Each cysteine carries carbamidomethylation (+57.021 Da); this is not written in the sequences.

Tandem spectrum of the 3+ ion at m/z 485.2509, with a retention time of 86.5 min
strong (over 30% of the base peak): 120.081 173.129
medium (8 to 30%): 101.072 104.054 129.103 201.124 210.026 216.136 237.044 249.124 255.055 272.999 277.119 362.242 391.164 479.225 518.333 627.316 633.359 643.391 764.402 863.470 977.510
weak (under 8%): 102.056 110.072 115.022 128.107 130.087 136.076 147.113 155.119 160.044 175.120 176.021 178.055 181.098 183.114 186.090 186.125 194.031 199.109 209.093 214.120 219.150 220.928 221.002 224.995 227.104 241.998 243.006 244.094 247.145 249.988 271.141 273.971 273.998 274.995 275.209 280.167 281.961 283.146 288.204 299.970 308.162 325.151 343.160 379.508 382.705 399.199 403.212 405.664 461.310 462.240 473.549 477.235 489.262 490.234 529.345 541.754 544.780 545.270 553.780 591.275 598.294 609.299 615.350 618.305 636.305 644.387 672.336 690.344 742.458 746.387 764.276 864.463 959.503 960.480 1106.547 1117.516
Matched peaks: {"y1 +K": 147.113, "y2 +K": 275.209, "y3 +S": 362.242, "y4 +V": 461.310, "y5 +G": 518.333, "y6 +D": 633.359, "y7 +M": 764.402, "y7^2": 382.705, "y8 +V": 863.470, "y9 +N": 977.510, "y9^2": 489.262, "y10 +E": 1106.547, "y10^2": 553.780, "y11^2 +F": 627.316, "b2 +TV": 201.124, "b4 +FE": 477.235, "b5 +N": 591.275, "b6 +V": 690.344, "y1-18": 129.103, "y1-17": 130.087, "y6-18": 615.350, "y7-18": 746.387, "y9-18": 959.503, "y9-17": 960.480, "y10-18^2": 544.780, "y10-17^2": 545.270, "y11-18^2": 618.305, "b2-18": 183.114, "b6-18": 672.336, "a2": 173.129, "internal NV-28": 186.125, "internal NV": 214.120, "internal SK": 216.136, "internal VF-28": 219.150, "internal EN": 244.094, "internal VF": 247.145, "internal FE-28": 249.124, "internal FE": 277.119, "internal ENV-18": 325.151, "internal ENV": 343.160, "internal FEN": 391.164, "internal VFEN": 490.234, "Imm-E": 102.056, "Imm-M": 104.054, "Imm-F": 120.081}
Possible sequences:
1. TVFENVMDGVSKK (near certain)
Molecular formula: C63H104N16O21S | Bond coverage: 11 of 12 | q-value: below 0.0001 | Neutral mass: 1452.731 Da | Order not shown by the fragments: T1-V2

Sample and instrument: The digesting enzyme was trypsin. The instrument in this experiment was Q Exactive.